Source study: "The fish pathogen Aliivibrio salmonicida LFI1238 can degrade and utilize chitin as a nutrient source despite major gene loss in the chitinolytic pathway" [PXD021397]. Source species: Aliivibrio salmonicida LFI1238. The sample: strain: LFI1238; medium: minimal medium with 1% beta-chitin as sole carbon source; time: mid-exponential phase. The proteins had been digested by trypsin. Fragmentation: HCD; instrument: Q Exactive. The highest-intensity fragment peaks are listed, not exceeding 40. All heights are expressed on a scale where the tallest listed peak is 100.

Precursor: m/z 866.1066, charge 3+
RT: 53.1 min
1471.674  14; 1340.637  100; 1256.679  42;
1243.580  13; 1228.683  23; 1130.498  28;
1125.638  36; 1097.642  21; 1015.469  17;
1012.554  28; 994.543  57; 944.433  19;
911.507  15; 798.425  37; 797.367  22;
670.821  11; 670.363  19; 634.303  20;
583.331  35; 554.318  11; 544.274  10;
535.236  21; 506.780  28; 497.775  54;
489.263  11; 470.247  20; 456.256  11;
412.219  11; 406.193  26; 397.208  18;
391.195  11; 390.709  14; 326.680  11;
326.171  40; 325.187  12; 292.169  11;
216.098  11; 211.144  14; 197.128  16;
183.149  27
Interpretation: RANQLSQLTLMPLDAFYVEGSDK
Certainty: 99%
Matched intensity: 94%
Cleavages seen: 16 of 22
Source protein: Cytochrome c (VSAL_II0462, B6ER86)
Residues: 70-92
Residues whose order the peaks leave open: R1-Q4, G20-K23
Labelled peaks: [(183.15, "PL-CO internal"), (211.14, "PL internal"), (216.10, "SQ internal"), (292.17, "b5++"), (326.17, "PLD internal"), (326.68, "b6-H2O++"), (390.71, "b7-H2O++"), (397.21, "PLDA internal"), (406.19, "y4"), (456.26, "b8++"), (470.25, "b4"), (497.78, "b9-H2O++"), (506.78, "b9++"), (535.24, "y5"), (544.27, "PLDAF internal"), (554.32, "b10-H2O++"), (583.33, "b5"), (634.30, "y6"), (670.36, "b6"), (670.82, "y12++"), (797.37, "y7"), (798.43, "b7"), (911.51, "b8"), (944.43, "y8"), (994.54, "b9-H2O"), (1012.55, "b9"), (1015.47, "y9"), (1097.64, "a10"), (1125.64, "b10"), (1130.50, "y10"), (1228.68, "a11"), (1243.58, "y11"), (1256.68, "b11"), (1340.64, "y12"), (1471.67, "y13")]